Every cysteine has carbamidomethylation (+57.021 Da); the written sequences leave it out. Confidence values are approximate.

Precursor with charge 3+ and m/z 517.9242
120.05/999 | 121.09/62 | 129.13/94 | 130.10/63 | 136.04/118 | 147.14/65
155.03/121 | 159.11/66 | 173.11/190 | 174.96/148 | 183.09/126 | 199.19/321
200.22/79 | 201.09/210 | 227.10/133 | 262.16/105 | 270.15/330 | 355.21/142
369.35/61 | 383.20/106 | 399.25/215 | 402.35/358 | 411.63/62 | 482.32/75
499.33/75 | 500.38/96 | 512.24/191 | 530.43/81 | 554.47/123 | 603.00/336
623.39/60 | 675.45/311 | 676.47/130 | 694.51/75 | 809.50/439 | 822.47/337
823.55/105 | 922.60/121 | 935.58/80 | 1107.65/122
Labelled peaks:
immonium F 120.05
immonium Y 136.04
a2 173.11
b2-H2O 183.09
b2 201.09
y2 262.16
y3 399.25
y10+++ 402.35
y6++ 411.63
y9++ 554.47
y10++ 603.00
y5 675.45
y6 822.47
y6 iso1 823.55
y7 935.58
y9 1107.65
Candidates, best first:
1. EAFPGDIFYLHSR (0.99)
Elemental formula: C73H102N18O20
Monoisotopic mass: 1550.7518 Da
Error: -0.6 ppm
Intensity explained: 55%
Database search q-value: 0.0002
Measured neutral mass: 1550.751 Da
Order not fixed by the main ion series: E1-A2, G5-D6, Y9-L10, S12-R13

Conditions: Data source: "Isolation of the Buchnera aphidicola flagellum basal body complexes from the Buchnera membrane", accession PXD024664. The specimen is from Buchnera aphidicola str. APS (Acyrthosiphon pisum). Conditions of this sample: strain: APS (symbiont of Acyrthosiphon pisum); material: Buchnera cells isolated from pea aphids; host: Acyrthosiphon pisum line LSR1, 4th instar. Protease: trypsin. The data come from Orbitrap Fusion. The fragment scans are low resolution (about ±0.5 m/z).